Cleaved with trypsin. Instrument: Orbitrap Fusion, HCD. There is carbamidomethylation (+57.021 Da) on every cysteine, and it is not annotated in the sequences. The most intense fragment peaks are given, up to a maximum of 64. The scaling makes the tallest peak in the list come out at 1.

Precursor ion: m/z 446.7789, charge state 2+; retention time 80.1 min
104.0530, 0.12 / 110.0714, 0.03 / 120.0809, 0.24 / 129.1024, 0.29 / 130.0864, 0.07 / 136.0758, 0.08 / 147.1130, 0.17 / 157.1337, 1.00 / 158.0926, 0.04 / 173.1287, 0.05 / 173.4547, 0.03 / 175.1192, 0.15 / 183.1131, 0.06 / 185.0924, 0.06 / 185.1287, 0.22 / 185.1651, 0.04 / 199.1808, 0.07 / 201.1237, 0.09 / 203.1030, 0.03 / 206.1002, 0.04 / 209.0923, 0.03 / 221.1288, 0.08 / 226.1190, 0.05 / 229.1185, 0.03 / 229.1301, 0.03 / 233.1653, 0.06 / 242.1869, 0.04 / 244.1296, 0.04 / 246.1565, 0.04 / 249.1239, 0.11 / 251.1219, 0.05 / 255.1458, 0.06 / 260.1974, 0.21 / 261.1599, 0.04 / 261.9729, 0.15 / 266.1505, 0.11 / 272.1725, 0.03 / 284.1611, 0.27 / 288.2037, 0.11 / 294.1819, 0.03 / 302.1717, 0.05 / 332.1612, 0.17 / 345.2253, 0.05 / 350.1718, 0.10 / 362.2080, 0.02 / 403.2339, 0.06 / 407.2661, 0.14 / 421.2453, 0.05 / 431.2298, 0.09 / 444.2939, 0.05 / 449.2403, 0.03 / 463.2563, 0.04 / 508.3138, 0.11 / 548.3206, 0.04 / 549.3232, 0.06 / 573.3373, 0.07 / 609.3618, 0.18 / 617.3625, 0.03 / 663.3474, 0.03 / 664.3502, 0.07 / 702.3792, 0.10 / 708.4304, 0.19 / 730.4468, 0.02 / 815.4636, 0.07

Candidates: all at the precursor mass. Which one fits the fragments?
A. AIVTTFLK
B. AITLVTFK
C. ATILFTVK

(A)
A count of matched b and y ions gives 7 for A, 4 for B and 1 for C.

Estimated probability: 99%
What each peak is:
y1 147.11
y2 260.20
y3 407.27
y4 508.31
y5 609.36
y6 708.43
b2 185.13
y1-H2O 129.10
y1-NH3 130.09
y2-H2O 242.19
a2 157.13
int VT-CO 173.13
int VT-H2O 183.11
int TT-H2O 185.09
int VT 201.12
int TT 203.10
int TF-CO 221.13
int FL-CO 233.17
int TF 249.12
int FL 261.16
int VTT-H2O 284.16
int VTT 302.17
int TTF-H2O 332.16
int TTF 350.17
int TFL 362.21
int VTTF 449.24
int TTFL 463.26
immonium F 120.08
Likely also present: MFDKLEEVVAR [z=3] - y1 175.12, y2 246.16, y3 345.23, y4 444.29, y5 573.34, y6 702.38, y7 815.46